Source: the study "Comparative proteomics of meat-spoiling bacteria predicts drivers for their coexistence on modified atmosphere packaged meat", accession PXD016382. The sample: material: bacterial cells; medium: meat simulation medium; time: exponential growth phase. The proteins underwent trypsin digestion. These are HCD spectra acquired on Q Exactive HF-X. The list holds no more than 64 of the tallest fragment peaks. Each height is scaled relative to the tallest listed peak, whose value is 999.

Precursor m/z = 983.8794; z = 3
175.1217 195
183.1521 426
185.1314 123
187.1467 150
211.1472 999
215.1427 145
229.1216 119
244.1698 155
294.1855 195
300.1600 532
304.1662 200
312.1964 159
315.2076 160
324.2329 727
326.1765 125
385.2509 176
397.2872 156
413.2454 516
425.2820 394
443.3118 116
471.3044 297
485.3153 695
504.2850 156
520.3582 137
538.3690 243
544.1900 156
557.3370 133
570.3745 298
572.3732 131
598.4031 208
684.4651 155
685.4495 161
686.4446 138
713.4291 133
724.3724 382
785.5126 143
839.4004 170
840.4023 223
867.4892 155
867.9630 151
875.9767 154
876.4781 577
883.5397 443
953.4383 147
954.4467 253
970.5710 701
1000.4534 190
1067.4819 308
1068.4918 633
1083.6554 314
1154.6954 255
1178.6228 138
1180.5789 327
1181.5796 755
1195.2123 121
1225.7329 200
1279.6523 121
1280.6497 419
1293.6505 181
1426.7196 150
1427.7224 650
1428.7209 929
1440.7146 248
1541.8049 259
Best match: EGGGM(+15.99)NPELVGKPVETLAAISGLDIPAGIK
Chance of being right: 0.90
Formula: C129H217N33O43S
Calculated monoisotopic mass: 2948.5529 Da
Explained intensity: 18%
Protein: Acetaldehyde dehydrogenase (BTBSAS_20015, A0A1D2LUF8)
Residues: 291-320
Protein's organism: Brochothrix thermosphacta
Neutral mass: 2948.616 Da
Ion assignments: 485.3153 is y5, 544.1900 is b6-H2O, 598.4031 is y6, 713.4291 is y7, 883.5397 is y9, 970.5710 is y10, 1000.4534 is b10, 1083.6554 is y11, 1154.6954 is y12, 1225.7329 is y13
Probably mixed in: AIDLLFDGSNYTVLEAPK, 2+, precursor 983.53. Ions: 185.1314 is b2, 244.1698 is y2, 300.1600 is b3, 315.2076 is y3, 413.2454 is b4, 557.3370 is y5, 1178.6228 is y11, 1293.6505 is y12, 1440.7146 is y13